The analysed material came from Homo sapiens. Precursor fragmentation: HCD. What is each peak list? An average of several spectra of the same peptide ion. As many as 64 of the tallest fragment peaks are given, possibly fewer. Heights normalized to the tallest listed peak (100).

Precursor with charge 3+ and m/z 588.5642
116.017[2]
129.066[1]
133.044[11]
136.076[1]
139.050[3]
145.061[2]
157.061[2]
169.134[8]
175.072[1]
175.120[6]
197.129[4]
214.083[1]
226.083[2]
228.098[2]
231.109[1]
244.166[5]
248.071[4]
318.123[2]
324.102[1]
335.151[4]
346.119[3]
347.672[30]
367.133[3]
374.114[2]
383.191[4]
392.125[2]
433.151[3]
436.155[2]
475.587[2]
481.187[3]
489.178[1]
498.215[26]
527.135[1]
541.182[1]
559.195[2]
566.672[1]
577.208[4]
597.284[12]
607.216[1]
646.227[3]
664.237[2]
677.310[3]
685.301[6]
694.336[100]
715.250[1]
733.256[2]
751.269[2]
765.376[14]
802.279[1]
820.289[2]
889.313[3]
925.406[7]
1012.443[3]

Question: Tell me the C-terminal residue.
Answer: R, that is, arginine.

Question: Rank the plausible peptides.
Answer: {"SSC(cam)DQSSSC(cam)APVYC(cam)R": "99%"}

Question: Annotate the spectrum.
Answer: y1 (175.120) | y2 (335.151) | y3 (498.215) | y4 (597.284) | y5 (694.336) | y5^2 (347.672) | y6 (765.376) | y6^2 (383.191) | y7 (925.406) | y8 (1012.443) | b2 (175.072) | y2-NH3 (318.123) | y3-NH3 (481.187) | y5-NH3 (677.310) | b2-H2O (157.061) | int(PV-CO) (169.134) | int(PV) (197.129) | int(SC(cam)) (248.071) | int(YC(cam)) (324.102) | immonium C(cam) (133.044) | immonium Y (136.076)

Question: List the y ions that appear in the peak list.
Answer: y1, y2, y3, y4, y5, y6, y7 and y8.